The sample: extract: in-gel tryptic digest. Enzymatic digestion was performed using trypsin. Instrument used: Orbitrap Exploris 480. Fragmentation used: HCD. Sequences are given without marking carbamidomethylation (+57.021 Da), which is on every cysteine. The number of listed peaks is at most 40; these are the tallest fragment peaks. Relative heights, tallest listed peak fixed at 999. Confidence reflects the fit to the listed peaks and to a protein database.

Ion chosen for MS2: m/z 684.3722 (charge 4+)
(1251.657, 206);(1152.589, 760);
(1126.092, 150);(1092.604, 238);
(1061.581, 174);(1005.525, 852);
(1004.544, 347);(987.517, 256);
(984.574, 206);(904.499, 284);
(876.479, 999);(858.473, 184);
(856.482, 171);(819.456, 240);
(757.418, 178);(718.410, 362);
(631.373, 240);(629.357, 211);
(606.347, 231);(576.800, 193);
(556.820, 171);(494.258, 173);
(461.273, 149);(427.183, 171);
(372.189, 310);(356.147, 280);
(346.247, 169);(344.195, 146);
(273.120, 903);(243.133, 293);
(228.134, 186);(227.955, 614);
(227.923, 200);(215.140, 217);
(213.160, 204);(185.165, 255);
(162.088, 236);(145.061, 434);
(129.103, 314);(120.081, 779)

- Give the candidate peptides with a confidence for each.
  SGQVLEISGSKAVVQVFEGTSGIDAKK - very high

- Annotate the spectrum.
  y3 = 346.247, y4 = 461.273, y6 = 631.373, y7 = 718.410, y8 = 819.456, y9 = 876.479, y10 = 1005.525, y11 = 1152.589, y11^2+ = 576.800, y12 = 1251.657, y20^2+ = 1004.544, b2 = 145.061, b3 = 273.120, b4 = 372.189, y1-H2O = 129.103, y9-H2O = 858.473, y10-H2O = 987.517, y10-H2O^2+ = 494.258, b17-H2O^2+ = 856.482, a4 = 344.195, int(VL-CO) = 185.165, int(VL) = 213.160, int(LE-CO) = 215.140, int(QV) = 228.134, int(LE) = 243.133, imm(F) = 120.081

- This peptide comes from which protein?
  Vacuolar proton pump subunit B (ATP6V1B2, A0A0P6J7H9, Heterocephalus glaber), residues 83 to 109; number of other genes with the same peptide: 1.

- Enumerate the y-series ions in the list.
  y3, y4, y6, y7, y8, y9, y10, y11, y12 and y20.

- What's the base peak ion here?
  m/z 876.479 is identified as y9, representing the last 9 residues (GTSGIDAKK), charge 1+.

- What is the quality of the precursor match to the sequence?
  Calculated m/z 684.3710 implies an error of +1.8 ppm.